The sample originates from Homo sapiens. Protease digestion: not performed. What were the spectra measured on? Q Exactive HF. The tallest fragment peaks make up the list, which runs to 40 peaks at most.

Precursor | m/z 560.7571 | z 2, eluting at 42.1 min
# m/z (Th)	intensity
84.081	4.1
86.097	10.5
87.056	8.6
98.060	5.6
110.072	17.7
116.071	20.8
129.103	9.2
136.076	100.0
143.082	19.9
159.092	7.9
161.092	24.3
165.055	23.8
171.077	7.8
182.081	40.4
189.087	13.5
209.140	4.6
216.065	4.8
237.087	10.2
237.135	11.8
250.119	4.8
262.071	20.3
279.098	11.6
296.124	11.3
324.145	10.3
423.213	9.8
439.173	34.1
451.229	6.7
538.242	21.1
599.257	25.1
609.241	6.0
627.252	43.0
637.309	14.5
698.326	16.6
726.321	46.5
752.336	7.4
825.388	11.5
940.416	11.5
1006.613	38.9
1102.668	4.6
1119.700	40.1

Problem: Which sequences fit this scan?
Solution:
#1 STDWHVVNY (prob. 99%)

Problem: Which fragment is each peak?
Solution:
imm. N 87.06
imm. H 110.07
imm. Y 136.08
imm. W 159.09
a2 161.09
b2-H2O 171.08
y1 182.08
b2 189.09
HV-CO internal 209.14
HV internal 237.14
y2-NH3 279.10
y2 296.12
WH internal 324.15
WHV internal 423.21
DWH internal 439.17
DWHV internal 538.24
a5 599.26
b5-H2O 609.24
b5 627.25
a6 698.33
b6 726.32
b7 825.39

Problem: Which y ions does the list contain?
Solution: y1 and y2.

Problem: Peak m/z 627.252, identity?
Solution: The ion observed at m/z 627.252 is b5. It represents the first 5 residues (STDWH), charge 1+.